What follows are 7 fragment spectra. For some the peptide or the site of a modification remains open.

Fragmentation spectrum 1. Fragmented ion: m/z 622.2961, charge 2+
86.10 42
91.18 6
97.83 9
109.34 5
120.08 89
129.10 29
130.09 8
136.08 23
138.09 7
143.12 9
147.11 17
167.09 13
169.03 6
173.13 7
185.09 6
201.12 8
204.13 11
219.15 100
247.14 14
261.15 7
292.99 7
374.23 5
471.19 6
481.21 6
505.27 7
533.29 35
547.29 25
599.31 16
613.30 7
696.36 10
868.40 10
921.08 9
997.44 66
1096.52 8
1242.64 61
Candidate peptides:
1. FVED[Carbamidomethyl]YPTSTK, probability 0.70
Precursor neutral mass: 1242.578 Da
Identified fragments: 219.15 (a2), 120.08 (imm(F)), 997.44 (y8), 533.29 (y5), 129.10 (y1-H2O), 136.08 (imm(Y)), 147.11 (y1), 247.14 (b2), 696.36 (y6), 868.40 (y7), 1096.52 (y9), 130.09 (y1-NH3)

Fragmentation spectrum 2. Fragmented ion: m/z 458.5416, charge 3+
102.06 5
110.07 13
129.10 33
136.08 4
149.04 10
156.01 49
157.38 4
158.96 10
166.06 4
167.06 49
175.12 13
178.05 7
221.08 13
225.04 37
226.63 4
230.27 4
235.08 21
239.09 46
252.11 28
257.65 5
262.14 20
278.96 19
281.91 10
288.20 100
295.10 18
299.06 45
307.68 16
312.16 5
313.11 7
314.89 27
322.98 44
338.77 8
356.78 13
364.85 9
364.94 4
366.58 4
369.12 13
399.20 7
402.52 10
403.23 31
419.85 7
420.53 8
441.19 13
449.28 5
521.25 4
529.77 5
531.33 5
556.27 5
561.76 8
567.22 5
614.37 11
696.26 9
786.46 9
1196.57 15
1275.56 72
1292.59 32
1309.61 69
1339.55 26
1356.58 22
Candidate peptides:
1. NHE[Carbamidomethyl]EEM[Oxidation]KDLR, probability 0.35
2. NHEE[Carbamidomethyl]EM[Oxidation]KDLR, probability 0.35
Same sequence; the site is what is uncertain.
Precursor neutral mass: 1372.603 Da
Identified fragments under the best match: 288.20 (y2), 403.23 (y3), 252.11 (b2), 235.08 (b2-NH3), 110.07 (imm(H)), 175.12 (y1), 696.26 (b5), 561.76 (y8 2+), 420.53 (y9 3+), 567.22 (b4), 102.06 (imm(E)), 531.33 (y4), 257.65 (y4-NH3 2+)

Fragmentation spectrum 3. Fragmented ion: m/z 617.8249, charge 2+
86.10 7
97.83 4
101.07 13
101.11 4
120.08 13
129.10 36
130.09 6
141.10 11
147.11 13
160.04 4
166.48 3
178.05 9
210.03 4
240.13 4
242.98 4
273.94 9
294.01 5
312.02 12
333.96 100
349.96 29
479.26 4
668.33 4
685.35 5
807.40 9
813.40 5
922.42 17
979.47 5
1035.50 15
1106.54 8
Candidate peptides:
1. KAIDAE[Carbamidomethyl]QFQK, probability 0.70
Precursor neutral mass: 1233.635 Da
Identified fragments: 129.10 (y1-H2O), 922.42 (y7), 1035.50 (y8), 147.11 (y1), 101.07 (imm(Q)), 120.08 (imm(F)), 807.40 (y6), 1106.54 (y9), 86.10 (imm(L/I)), 130.09 (y1-NH3), 813.40 (b7), 685.35 (b6), 668.33 (b6-NH3), 101.11 (a1)

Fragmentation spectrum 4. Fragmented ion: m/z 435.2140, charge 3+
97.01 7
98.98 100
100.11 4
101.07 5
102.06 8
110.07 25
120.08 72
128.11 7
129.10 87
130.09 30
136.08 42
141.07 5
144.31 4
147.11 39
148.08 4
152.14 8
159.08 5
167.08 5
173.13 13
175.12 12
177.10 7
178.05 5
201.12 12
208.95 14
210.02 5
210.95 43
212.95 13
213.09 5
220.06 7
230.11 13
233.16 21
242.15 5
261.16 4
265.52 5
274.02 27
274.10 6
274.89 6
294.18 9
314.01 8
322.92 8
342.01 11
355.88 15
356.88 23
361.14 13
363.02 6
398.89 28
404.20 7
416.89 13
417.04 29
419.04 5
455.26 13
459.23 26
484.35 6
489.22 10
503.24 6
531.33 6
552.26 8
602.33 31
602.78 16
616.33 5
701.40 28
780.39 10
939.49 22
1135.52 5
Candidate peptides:
1. VTGEHS[Formyl]GTVNFK, probability 0.65
2. VTGEHSGT[Formyl]VNFK, probability 0.20
Same sequence; the site is what is uncertain.
Precursor neutral mass: 1302.620 Da
Identified fragments under the best match: 129.10 (y1-H2O), 120.08 (imm(F)), 147.11 (y1), 130.09 (y1-NH3), 459.23 (y8 2+), 110.07 (imm(H)), 602.78 (y11 2+), 173.13 (a2), 201.12 (b2), 780.39 (y7), 294.18 (y2), 552.26 (y10 2+), 102.06 (imm(E)), 274.10 (int S[Formyl]GT)

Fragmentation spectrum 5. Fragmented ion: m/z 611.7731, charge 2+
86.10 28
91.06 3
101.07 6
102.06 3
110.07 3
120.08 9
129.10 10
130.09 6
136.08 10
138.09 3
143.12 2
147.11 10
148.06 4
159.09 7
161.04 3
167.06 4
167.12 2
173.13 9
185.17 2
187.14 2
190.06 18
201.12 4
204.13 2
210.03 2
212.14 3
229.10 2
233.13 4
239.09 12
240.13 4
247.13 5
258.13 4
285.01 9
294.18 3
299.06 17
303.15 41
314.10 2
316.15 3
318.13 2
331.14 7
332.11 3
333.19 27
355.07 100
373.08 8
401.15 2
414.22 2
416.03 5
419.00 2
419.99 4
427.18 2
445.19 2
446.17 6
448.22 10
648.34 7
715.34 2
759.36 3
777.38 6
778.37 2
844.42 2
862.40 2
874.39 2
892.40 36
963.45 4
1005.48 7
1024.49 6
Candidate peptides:
1. [Carbamidomethyl]-C[Carbamidomethyl]LDESIDWK, probability 0.75
Precursor neutral mass: 1221.532 Da
Identified fragments: 303.15 (a2), 892.40 (y7), 86.10 (imm(L/I)), 333.19 (y2), 190.06 (a1), 448.22 (y3), 147.11 (y1), 129.10 (y1-H2O), 173.13 (int SI-CO), 1005.48 (y8), 159.09 (imm(W)), 648.34 (y5), 331.14 (b2), 777.38 (y6), 446.17 (b3), 130.09 (y1-NH3), 201.12 (int SI), 102.06 (imm(E)), 332.11 (int DES), 759.36 (y6-H2O), 316.15 (int SID), 445.19 (int LDES), 314.10 (int DES-H2O), 874.39 (y7-H2O)

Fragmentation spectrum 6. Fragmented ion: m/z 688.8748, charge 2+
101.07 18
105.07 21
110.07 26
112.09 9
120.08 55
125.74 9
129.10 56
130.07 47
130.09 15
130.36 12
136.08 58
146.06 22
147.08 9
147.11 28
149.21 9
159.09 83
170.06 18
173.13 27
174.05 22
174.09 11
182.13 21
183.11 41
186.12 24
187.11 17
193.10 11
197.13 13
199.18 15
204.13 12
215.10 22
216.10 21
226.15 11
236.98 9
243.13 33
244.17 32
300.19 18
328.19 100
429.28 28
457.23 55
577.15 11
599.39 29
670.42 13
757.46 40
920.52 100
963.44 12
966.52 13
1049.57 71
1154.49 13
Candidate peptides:
1. [Formyl]-SVLEYSAGLGKPK, probability 0.80
2. S[Formyl]VLEYSAGLGKPK, probability 0.10
Same sequence; the site is what is uncertain.
Precursor neutral mass: 1375.735 Da
Identified fragments under the best match: 328.19 (b3), 920.52 (y9), 1049.57 (y10), 136.08 (imm(Y)), 129.10 (y1-H2O), 457.23 (b4), 757.46 (y8), 243.13 (int LE), 244.17 (y2), 599.39 (y6), 429.28 (y4), 147.11 (y1), 186.12 (int GK), 215.10 (b2), 216.10 (int SAG), 187.11 (a2), 130.09 (y1-NH3), 670.42 (y7), 226.15 (y2-H2O)

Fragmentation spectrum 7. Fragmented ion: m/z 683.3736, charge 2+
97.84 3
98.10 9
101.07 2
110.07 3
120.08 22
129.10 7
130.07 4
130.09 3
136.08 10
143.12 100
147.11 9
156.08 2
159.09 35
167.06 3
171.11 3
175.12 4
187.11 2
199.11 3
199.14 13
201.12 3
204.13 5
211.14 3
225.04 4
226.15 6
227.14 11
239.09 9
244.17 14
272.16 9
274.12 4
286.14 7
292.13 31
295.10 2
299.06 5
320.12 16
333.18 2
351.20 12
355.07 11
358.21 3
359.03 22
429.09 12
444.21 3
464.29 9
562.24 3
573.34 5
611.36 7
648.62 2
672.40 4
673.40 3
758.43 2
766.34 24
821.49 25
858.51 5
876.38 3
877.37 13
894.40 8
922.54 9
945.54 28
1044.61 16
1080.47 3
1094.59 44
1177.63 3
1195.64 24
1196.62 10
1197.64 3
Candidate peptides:
1. [Carbamidomethyl]-ITGDTPLFIGFK, probability 0.80
Precursor neutral mass: 1364.733 Da
Identified fragments: 143.12 (a1), 1094.59 (y10), 821.49 (y7), 1195.64 (y11), 120.08 (imm(F)), 244.17 (a2), 351.20 (y3), 922.54 (y8), 272.16 (b2), 147.11 (y1), 464.29 (y4), 611.36 (y5), 129.10 (y1-H2O), 171.11 (b1), 358.21 (int PLF), 199.11 (int TP), 444.21 (b4), 130.09 (y1-NH3), 1177.63 (y11-H2O), 211.14 (int PL)

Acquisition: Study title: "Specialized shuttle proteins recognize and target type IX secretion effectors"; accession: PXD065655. The specimen is from Flavobacterium johnsoniae. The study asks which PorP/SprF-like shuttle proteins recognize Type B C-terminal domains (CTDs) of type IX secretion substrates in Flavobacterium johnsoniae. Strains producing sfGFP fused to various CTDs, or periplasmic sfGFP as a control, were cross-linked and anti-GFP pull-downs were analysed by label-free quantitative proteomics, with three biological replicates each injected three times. Peptides were produced with trypsin as the protease. Source instrument: Q Exactive Plus. Processing: isotope clusters collapsed and converted to charge 1; other peaks left as measured.